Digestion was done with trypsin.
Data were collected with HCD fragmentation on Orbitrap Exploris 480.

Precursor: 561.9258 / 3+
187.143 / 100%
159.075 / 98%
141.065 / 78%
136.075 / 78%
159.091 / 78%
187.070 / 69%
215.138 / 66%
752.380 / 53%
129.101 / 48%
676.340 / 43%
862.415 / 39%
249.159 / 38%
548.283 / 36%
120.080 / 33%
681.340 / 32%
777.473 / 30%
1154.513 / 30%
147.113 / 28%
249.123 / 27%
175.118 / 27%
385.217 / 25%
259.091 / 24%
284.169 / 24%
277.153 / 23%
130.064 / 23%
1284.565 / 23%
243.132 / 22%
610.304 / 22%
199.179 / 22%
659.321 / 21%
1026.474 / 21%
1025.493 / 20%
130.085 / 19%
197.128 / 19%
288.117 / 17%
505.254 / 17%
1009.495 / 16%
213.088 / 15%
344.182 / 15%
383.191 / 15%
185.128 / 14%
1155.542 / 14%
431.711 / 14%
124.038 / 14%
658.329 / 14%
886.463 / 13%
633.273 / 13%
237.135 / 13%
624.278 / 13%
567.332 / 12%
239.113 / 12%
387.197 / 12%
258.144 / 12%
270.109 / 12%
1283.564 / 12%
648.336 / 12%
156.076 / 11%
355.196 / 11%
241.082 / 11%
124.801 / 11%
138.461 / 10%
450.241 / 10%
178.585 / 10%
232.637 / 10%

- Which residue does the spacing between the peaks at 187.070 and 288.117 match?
  The spacing comes out at 101.047. That corresponds to threonine (T), residue mass 101.048.

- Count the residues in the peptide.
  The peptide has 13 residues.

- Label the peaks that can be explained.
  129.101 y(1)-18; 130.085 y(1)-17; 136.075 imm(Y); 147.113 y(1); 159.075 a(2); 159.091 imm(W); 187.070 b(2); 187.143 internal TL-28; 197.128 internal TL-18; 215.138 internal TL; 239.113 internal TH; 241.082 internal EE-18; 243.132 internal LE; 259.091 internal EE; 270.109 b(3)-18; 284.169 y(2); 288.117 b(3); 344.182 internal ETL; 383.191 b(4)-18; 385.217 y(3); 431.711 y(6)(2+); 548.283 y(4); 633.273 y(9)-18(2+); 658.329 y(5)-18; 659.321 y(5)-17; 676.340 y(5); 862.415 y(6); 1025.493 y(7); 1154.513 y(8); 1283.564 y(9)

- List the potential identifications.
  * GETLEEYWQYTHK	confident, 99%

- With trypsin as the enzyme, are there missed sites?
  Missed sites: 0.